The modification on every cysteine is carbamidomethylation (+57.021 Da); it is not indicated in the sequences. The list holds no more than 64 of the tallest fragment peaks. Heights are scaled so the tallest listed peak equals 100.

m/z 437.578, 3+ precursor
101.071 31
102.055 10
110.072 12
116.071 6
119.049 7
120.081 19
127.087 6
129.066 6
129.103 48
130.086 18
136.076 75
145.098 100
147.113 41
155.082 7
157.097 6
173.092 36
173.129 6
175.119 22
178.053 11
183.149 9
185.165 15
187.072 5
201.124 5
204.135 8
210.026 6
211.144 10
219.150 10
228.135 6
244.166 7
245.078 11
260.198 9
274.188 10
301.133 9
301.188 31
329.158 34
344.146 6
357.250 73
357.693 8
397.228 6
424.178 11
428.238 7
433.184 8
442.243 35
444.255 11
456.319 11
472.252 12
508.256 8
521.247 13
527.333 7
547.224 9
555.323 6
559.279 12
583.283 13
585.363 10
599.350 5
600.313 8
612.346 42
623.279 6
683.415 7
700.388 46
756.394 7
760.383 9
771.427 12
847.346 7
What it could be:
1. RGDIIGVQGNPGK (0.99)
PTMs: none | Molecular formula: C55H95N19O18 | Monoisotopic mass: 1309.7102 Da | Explained intensity: 32% | Bonds covered: 9 of 12 | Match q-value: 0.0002 | Protein: Lysine--tRNA ligase (KARS1, Q15046) | Neutral mass: 1309.712 Da
Fragment matches:
101.071 31 imm. Q
102.055 10 unassigned
110.072 12 unassigned
116.071 6 unassigned
119.049 7 unassigned
120.081 19 unassigned
127.087 6 unassigned
129.066 6 unassigned
129.103 48 y1-H2O
130.086 18 y1-NH3
136.076 75 unassigned
145.098 100 unassigned
147.113 41 y1
155.082 7 unassigned
157.097 6 unassigned
173.092 36 unassigned
173.129 6 unassigned
175.119 22 unassigned
178.053 11 unassigned
183.149 9 unassigned
185.165 15 unassigned
187.072 5 unassigned
201.124 5 unassigned
204.135 8 y2
210.026 6 unassigned
211.144 10 unassigned
219.150 10 unassigned
228.135 6 unassigned
244.166 7 unassigned
245.078 11 unassigned
260.198 9 unassigned
274.188 10 unassigned
301.133 9 unassigned
301.188 31 y3
329.158 34 b3
344.146 6 unassigned
357.250 73 unassigned
357.693 8 unassigned
397.228 6 unassigned
424.178 11 unassigned
428.238 7 unassigned
433.184 8 unassigned
442.243 35 b4
444.255 11 unassigned
456.319 11 unassigned
472.252 12 y5
508.256 8 unassigned
521.247 13 unassigned
527.333 7 a5
547.224 9 unassigned
555.323 6 b5
559.279 12 unassigned
583.283 13 y6-NH3
585.363 10 unassigned
599.350 5 unassigned
600.313 8 y6
612.346 42 b6
623.279 6 unassigned
683.415 7 unassigned
700.388 46 unassigned
756.394 7 y8
760.383 9 unassigned
771.427 12 unassigned
847.346 7 unassigned

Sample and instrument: The study's record names Homo sapiens and Mus musculus. Sample details: material: iPSC-derived cardiomyocytes; time: day 12 of differentiation; extract: mitochondria-enriched protein extract. Proteolysis was carried out with trypsin. Spectrometer: Q Exactive.